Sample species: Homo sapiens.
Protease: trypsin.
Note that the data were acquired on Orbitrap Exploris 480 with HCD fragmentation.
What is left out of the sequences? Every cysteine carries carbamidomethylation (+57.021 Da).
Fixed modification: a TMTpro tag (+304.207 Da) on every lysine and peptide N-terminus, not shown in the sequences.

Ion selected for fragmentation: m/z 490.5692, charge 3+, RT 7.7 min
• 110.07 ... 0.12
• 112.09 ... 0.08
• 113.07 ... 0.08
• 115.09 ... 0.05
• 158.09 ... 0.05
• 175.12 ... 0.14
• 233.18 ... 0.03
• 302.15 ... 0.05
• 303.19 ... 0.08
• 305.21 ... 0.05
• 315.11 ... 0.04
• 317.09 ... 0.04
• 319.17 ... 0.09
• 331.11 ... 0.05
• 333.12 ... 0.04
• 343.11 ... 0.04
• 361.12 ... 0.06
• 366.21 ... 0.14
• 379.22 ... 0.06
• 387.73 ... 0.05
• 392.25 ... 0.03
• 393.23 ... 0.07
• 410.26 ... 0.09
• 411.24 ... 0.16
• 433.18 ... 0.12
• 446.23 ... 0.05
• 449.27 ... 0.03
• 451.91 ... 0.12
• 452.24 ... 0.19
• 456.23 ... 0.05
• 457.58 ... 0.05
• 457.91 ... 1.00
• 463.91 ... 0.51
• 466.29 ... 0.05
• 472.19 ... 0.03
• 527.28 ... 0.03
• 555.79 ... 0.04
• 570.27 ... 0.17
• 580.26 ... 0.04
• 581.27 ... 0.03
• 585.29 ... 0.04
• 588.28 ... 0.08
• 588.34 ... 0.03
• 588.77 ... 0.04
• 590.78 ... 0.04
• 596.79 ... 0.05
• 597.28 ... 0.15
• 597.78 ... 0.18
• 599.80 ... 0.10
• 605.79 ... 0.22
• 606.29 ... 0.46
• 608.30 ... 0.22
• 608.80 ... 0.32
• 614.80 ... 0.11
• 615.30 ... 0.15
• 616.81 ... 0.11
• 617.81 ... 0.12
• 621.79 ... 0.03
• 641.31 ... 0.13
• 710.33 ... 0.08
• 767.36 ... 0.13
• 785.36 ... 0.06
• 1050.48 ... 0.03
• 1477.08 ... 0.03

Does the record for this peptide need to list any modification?
Yes, the peptide carries phosphorylation on S5.

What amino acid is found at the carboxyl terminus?
Arginine, symbol R.

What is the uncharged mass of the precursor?
1468.686 Da, from (m/z − 1.00728) × 3.

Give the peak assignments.
175.12 -> y1, 319.17 -> y3, 456.23 -> y4, 570.27 -> y6, 641.31 -> y7, 449.27 -> b2, 303.19 -> b3^2, 158.09 -> y1-NH3, 302.15 -> y3-NH3, 710.33 -> y8-H3PO4, 767.36 -> y9-H3PO4, 588.34 -> b3-NH3, 366.21 -> b5-H3PO4^2, 527.28 -> b9-H3PO4^2, 555.79 -> b10-H3PO4^2, 457.91 -> precursor-H3PO4^3, 110.07 -> imm H, 112.09 -> imm R-NH3, 305.21 -> intact tag

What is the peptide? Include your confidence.
GSRGS[Phospho]AGGHGSR
Confidence in the match: high, 99%

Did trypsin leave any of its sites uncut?
1 in total, after R3.

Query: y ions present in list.
y1, y3, y4, y6 and y7.